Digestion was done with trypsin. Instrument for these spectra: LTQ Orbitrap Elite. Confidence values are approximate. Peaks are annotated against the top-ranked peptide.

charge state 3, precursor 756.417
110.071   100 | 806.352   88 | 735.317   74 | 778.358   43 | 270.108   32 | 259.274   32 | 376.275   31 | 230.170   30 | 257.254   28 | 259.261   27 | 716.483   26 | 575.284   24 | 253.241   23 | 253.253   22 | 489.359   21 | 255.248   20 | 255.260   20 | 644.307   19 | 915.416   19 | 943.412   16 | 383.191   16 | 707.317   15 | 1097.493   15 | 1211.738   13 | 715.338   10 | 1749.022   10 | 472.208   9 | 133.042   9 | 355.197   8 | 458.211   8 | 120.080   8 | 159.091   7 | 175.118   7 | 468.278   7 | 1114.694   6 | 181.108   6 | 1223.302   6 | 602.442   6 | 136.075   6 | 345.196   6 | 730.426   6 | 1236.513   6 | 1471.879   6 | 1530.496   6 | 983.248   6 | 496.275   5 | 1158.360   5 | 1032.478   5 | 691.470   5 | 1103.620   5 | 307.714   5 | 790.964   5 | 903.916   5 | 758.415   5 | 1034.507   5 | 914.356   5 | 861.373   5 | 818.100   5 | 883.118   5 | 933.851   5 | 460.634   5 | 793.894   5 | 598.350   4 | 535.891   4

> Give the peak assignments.
376.275 -> y1; 489.359 -> y2; 602.442 -> y3; 716.483 -> y4; 1114.694 -> y8; 345.196 -> b1; 575.284 -> b3; 735.317 -> b4; 806.352 -> b5; 943.412 -> b6; 472.208 -> b6++; 707.317 -> a4; 778.358 -> a5; 915.416 -> a6; 270.108 -> internal PGD; 383.191 -> internal LPGD; 496.275 -> internal PGDLL; 110.071 -> imm(H); 133.042 -> imm(C(cam)); 230.170 -> tag ion

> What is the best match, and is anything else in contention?
(tmt)-DTEC(cam)AHLPGDLLNLIK(tmt)
Reliability: 0.99